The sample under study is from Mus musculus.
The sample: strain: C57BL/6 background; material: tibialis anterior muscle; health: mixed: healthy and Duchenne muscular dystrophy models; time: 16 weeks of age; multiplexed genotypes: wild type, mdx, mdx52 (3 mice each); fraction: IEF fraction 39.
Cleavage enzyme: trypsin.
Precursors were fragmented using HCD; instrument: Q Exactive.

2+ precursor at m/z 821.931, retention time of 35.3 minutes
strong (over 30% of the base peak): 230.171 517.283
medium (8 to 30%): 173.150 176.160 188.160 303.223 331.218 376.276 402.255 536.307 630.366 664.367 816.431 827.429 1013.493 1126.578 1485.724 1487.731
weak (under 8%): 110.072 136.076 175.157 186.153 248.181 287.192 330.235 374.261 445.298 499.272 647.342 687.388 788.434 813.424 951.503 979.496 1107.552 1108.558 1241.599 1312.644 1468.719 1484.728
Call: (tmt)-TADIGEYQC(cam)K(tmt)
Reliability: 0.99
PTMs: a TMT 6/10/11-plex tag on the N-terminus, carbamidomethylation on C9 and a TMT 6/10/11-plex tag on K10
Formula: C65[13C]8H117N15[15N]2O23S
Calculated monoisotopic mass: 1641.8438 Da
Intensity explained: 82%
Cleavages seen: 9 of 9
Source protein: Titin (Ttn, A2ASS6)
Organism: Mus musculus
Measured neutral mass: 1641.847 Da
Termini: one end was not made by the enzyme
Ion assignments:
imm(Y) 136.076
cleaved tag 230.171
a1 303.223
b1 331.218
a2 374.261
y1 376.276
b2 402.255
b3-H2O 499.272
b3 517.283
y2 536.307
b4 630.366
y3-NH3 647.342
y3 664.367
b5 687.388
a6 788.434
precursor-NH3++ 813.424
b6 816.431
y4 827.429
a7 951.503
b7 979.496
y6 1013.493
b8 1107.552
y7-H2O 1108.558
y7 1126.578
y8 1241.599
y9 1312.644